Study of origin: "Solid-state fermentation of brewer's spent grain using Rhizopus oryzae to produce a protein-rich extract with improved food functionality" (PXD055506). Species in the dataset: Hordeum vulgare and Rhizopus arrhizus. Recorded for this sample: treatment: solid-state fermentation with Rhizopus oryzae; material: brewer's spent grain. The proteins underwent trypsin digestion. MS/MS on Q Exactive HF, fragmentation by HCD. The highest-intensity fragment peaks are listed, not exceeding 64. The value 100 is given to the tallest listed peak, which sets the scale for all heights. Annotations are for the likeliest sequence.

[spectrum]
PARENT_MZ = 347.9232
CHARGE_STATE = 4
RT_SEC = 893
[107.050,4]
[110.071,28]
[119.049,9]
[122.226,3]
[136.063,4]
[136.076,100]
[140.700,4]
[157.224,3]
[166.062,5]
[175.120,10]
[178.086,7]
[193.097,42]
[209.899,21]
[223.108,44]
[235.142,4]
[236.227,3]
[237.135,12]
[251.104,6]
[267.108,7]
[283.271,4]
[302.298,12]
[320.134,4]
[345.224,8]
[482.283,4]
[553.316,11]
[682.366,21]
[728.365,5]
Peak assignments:
| m/z | ion |
|---|---|
| 110.071 | H immonium |
| 136.076 | Y immonium |
| 175.120 | y1 |
| 193.097 | a2 |
| 223.108 | internal YS-CO |
| 237.135 | internal VH |
| 251.104 | internal YS |
| 267.108 | internal HE |
| 345.224 | y3 |
| 482.283 | y4 |
| 553.316 | y5 |
| 682.366 | y6 |
Candidates, best first:
  GYSYVHEAHAVR (confidence 90%)
PTMs: none
Calculated monoisotopic mass: 1387.6633 Da
Error: +0.3 ppm
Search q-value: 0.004
Observed mass: 1387.664 Da
Residues whose order the peaks leave open: G1-H6, A10-V11